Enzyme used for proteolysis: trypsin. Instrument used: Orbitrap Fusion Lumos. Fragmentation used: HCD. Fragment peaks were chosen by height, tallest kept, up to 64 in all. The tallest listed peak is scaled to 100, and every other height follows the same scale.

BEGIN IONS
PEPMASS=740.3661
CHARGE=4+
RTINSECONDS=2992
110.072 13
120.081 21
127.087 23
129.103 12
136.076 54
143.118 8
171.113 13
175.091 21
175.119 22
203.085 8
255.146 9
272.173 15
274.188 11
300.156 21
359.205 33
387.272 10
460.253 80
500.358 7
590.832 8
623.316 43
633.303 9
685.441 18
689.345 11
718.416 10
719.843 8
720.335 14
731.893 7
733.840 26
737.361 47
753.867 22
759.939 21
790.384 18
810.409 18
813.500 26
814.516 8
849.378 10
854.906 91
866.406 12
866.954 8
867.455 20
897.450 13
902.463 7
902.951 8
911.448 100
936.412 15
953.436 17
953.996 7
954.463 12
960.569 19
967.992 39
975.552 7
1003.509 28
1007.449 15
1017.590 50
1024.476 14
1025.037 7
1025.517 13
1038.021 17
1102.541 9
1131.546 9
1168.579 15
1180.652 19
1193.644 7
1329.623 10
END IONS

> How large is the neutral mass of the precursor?
2957.435 Da, which is the difference m/z − 1.00728 multiplied by 4.

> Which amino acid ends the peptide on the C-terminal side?
That is arginine (R).

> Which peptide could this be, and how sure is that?
AMEQEVVRQEEHIELIASENYTSPR
Match confidence: 99%
Next best: -

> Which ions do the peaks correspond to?
b15++ at 911.448, b14++ at 854.906, y4 at 460.253, Y immonium at 136.076, y6 at 737.361, y5 at 623.316, b16++ at 967.992, y3 at 359.205, b17++ at 1003.509, b12++ at 733.840, y1 at 175.119, a2 at 175.091, b13++ at 790.384, b18-H2O++ at 1038.021, y8 at 953.436, y8-NH3 at 936.412, y2 at 272.173, y9-NH3 at 1007.449, y9 at 1024.476, y6-NH3 at 720.335, H immonium at 110.072, y7 at 866.406, b11 at 1329.623, y7-NH3 at 849.378, y2-NH3 at 255.146, b19-H2O++ at 1102.541, b2 at 203.085
Likely interfering peptide: LGEYGFQNALIVR, charge 2, m/z 740.40; its peaks: b2 at 171.113, y2 at 274.188, b3 at 300.156, y3 at 387.272, y4 at 500.358, y6 at 685.441, y7 at 813.500, y8 at 960.569, y9 at 1017.590, y10 at 1180.652